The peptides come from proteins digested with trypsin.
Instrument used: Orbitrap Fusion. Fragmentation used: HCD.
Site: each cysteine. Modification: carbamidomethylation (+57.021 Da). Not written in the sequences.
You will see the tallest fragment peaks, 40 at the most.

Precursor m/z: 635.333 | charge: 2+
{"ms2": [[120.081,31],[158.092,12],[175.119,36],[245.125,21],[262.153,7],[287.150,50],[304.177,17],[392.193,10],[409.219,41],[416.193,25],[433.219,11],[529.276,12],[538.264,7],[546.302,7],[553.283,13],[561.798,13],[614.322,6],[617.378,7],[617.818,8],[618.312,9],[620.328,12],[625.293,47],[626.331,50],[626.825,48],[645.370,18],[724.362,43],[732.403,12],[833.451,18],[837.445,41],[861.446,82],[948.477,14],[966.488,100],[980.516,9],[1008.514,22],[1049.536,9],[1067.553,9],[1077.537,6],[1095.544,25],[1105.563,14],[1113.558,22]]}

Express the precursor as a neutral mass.
Evaluating 2 × (m/z − 1.00728) gives 1268.651 Da.

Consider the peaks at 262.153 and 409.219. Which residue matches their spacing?
Here the gap is 147.066, a match for phenylalanine (F) with its residue mass of 147.068.

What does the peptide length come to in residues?
Residue count: 10.

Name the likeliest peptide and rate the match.
* FRELVSEFSR (prob. 0.99)

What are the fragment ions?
{"966.488": "y8", "861.446": "b7", "626.331": "prec-H2O(2+)", "287.150": "b2-NH3", "626.825": "prec-NH3(2+)", "625.293": "y5", "724.362": "y6", "837.445": "y7", "409.219": "y3", "175.119": "y1", "120.081": "imm F", "416.193": "b3-NH3", "1095.544": "b9", "1008.514": "b8", "245.125": "y2-NH3", "645.370": "b5", "833.451": "a7", "304.177": "b2", "1105.563": "y9-NH3", "948.477": "y8-H2O", "553.283": "y9-NH3(2+)", "561.798": "y9(2+)", "529.276": "b4-NH3", "732.403": "b6", "158.092": "y1-NH3", "433.219": "b3", "392.193": "y3-NH3", "980.516": "a8", "1067.553": "a9", "617.378": "a5", "262.153": "y2", "546.302": "b4", "538.264": "y4", "1077.537": "b9-H2O"}

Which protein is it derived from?
Receptor tyrosine-protein kinase erbB-2 (ERBB2, P04626), residues 969 to 978.

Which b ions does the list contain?
b2, b3, b4, b5, b6, b7, b8 and b9.